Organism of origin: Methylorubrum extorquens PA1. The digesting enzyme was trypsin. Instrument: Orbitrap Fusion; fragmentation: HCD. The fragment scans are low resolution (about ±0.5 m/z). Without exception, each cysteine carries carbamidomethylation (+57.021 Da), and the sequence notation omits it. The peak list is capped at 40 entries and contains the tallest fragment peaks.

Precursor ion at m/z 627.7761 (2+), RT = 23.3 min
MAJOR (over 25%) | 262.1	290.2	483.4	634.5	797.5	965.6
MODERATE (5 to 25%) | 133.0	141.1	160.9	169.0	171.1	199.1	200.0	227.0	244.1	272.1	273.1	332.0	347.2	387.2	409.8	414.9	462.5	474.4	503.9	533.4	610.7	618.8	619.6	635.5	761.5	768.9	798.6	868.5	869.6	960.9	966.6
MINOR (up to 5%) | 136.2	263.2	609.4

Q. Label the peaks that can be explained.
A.
| m/z | ion |
|---|---|
| 347.2 | y3 |
| 462.5 | y4 |
| 533.4 | y5 |
| 634.5 | y6 |
| 797.5 | y7 |
| 868.5 | y8 |
| 965.6 | y9 |
| 483.4 | y9^2 |
| 290.2 | b2 |
| 387.2 | b3 |
| 474.4 | y9-18^2 |
| 272.1 | b2-18 |
| 133.0 | a1 |
| 262.1 | a2 |
| 618.8 | precursor-18^2 |
| 136.2 | immonium Y |
| 635.5 | y6 isotope |
| 798.6 | y7 isotope |
| 869.6 | y8 isotope |
| 966.6 | y9 isotope |

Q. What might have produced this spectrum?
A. CEPAYTADTAR - firm, 99%

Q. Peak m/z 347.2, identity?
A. mz=347.2; ion=y3; description=the last 3 residues (TAR), charge 1+

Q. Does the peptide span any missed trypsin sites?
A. No, none.

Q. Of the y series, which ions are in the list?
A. y3, y4, y5, y6, y7, y8 and y9.